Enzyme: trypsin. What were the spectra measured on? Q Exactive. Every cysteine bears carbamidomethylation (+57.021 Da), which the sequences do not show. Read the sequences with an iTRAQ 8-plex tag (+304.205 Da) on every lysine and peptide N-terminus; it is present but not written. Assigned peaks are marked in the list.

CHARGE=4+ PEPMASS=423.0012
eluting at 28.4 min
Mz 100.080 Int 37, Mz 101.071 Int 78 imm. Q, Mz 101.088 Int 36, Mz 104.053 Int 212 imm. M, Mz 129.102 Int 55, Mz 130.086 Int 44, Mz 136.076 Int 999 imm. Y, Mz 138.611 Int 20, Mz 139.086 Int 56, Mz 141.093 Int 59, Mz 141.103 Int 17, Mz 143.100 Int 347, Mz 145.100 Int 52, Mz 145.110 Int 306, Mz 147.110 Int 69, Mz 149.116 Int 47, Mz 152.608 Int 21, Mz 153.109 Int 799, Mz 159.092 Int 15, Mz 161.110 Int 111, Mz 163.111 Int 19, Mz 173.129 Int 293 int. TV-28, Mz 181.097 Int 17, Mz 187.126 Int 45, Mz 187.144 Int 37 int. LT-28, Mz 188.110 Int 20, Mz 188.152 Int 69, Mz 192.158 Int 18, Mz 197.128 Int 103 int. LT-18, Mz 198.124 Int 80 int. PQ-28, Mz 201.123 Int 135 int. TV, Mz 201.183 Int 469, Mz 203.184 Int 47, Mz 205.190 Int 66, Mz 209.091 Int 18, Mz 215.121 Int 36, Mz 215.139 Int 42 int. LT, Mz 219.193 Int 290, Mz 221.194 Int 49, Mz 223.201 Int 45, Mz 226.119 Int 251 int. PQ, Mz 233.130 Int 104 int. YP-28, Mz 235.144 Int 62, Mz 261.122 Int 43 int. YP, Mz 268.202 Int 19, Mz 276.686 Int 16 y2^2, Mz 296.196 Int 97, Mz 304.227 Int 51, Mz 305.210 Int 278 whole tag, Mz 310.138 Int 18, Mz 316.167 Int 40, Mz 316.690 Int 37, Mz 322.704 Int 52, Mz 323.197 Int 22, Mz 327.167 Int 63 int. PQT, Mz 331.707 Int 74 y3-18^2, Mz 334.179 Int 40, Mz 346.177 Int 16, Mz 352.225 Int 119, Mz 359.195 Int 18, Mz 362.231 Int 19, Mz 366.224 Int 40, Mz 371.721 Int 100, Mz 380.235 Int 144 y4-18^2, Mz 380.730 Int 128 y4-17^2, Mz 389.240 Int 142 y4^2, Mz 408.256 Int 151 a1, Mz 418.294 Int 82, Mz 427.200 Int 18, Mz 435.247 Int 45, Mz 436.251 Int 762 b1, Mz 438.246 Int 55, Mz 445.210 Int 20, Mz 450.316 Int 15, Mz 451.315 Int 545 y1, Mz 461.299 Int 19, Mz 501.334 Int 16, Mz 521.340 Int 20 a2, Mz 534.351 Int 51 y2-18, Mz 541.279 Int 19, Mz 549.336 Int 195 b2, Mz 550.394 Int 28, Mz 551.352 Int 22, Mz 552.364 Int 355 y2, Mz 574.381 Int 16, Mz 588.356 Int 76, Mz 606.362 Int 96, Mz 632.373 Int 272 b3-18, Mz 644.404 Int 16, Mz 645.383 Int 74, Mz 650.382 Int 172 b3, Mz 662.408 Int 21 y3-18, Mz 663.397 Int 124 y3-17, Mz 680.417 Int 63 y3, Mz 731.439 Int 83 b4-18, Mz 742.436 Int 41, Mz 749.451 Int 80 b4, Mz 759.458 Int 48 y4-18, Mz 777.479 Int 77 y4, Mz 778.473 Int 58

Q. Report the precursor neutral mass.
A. 1687.976 Da, the result of (m/z minus 1.00728) times 4.

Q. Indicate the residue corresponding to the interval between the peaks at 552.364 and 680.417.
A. Between the peaks lies a gap of 128.053, matching glutamine (Q), for which the residue mass is 128.059.

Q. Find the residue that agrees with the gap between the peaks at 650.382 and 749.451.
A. gap=99.069; residue=valine (V); residue mass=99.068

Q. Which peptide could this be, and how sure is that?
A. MLTVYPQTK
Confidence in the match: confident, 99%

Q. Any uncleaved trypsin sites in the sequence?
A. The peptide contains none.

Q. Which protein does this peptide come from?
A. Hemoglobin subunit alpha (Q8JH84), residues 33 to 41.